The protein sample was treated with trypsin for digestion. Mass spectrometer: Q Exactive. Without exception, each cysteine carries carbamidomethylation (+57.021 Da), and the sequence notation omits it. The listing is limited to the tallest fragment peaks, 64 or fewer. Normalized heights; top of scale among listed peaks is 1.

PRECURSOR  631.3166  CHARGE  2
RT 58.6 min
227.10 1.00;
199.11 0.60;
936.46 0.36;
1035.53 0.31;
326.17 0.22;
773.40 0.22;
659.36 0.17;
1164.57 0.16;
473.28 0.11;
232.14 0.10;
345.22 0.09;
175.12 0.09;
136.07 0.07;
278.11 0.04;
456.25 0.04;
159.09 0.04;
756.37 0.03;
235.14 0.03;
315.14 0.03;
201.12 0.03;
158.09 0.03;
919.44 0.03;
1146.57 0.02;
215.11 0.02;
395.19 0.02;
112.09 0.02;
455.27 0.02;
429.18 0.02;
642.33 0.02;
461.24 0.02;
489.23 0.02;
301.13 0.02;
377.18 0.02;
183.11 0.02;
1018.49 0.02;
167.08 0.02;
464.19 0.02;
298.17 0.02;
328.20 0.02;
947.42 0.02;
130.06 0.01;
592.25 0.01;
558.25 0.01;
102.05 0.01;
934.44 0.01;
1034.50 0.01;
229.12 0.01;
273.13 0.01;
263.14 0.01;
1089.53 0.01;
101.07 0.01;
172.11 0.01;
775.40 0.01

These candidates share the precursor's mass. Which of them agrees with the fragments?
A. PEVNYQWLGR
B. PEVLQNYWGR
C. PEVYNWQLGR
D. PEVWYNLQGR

C; PEVYNWQLGR.

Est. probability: 99%
Ion assignments:
b2+	227.10
a2+	199.11
y7+	936.46
y8+	1035.53
b3+	326.17
y6+	773.40
y5+	659.36
y9+	1164.57
y4+	473.28
y2+	232.14
y3+	345.22
y1+	175.12
imm. Y	136.07
YN internal	278.11
y4-NH3+	456.25
imm. W	159.09
y6-NH3+	756.37
VY-CO internal	235.14
WQ internal	315.14
EV-CO internal	201.12
y1-NH3+	158.09
y7-NH3+	919.44
y9-H2O+	1146.57
y2-NH3+	215.11
imm. R-NH3	112.09
y4-H2O+	455.27
NWQ internal	429.18
y5-NH3+	642.33
a4+	461.24
b4+	489.23
NW internal	301.13
VYN internal	377.18
y8-NH3+	1018.49
YNW internal	464.19
a3+	298.17
y3-NH3+	328.20
YNWQ internal	592.25
imm. E	102.05
EV internal	229.12
NW-CO internal	273.13
VY internal	263.14
imm. Q	101.07